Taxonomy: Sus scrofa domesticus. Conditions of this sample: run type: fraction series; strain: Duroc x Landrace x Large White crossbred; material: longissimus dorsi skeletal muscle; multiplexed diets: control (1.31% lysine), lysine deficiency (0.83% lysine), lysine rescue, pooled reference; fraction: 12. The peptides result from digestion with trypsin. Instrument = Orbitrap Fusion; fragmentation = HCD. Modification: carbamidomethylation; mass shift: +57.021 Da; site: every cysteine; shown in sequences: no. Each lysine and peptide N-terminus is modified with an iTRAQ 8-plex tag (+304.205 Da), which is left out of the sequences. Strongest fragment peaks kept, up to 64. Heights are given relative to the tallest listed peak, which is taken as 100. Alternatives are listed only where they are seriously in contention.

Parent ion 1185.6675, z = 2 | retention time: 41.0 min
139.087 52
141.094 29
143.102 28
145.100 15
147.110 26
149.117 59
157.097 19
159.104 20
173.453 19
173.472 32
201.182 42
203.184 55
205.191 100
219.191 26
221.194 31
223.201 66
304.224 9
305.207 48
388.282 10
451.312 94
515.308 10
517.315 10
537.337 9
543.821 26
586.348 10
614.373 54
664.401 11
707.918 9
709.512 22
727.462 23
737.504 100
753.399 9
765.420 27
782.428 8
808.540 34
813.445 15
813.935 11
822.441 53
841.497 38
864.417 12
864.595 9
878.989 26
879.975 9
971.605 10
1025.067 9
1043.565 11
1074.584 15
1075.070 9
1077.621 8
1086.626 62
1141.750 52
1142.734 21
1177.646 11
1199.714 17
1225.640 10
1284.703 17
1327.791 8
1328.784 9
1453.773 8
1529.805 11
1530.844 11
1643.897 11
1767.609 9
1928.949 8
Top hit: KAYDLQSDNLYK
Confidence in the match: firm
Formula: C86[13C]21H172N25[15N]3O31; Calculated mass: 2369.3359 Da; Explained intensity: 41%; Backbone bonds with an ion: 11 of 11; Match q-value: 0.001; Precursor neutral mass: 2369.320 Da; Stretches of unproven order: none
Ions assigned:
451.312: y1
614.373: y2
664.401: b6++
707.918: b7++
709.512: a1
727.462: y3
737.504: b1
765.420: b8++
808.540: b2
813.445: b9-H2O++
813.935: b9-NH3++
822.441: b9++
841.497: y4
878.989: b10++
971.605: b3
1043.565: y6
1086.626: b4
1199.714: b5
1284.703: y8
1327.791: b6
1328.784: b6 isotope
1529.805: b8
1643.897: b9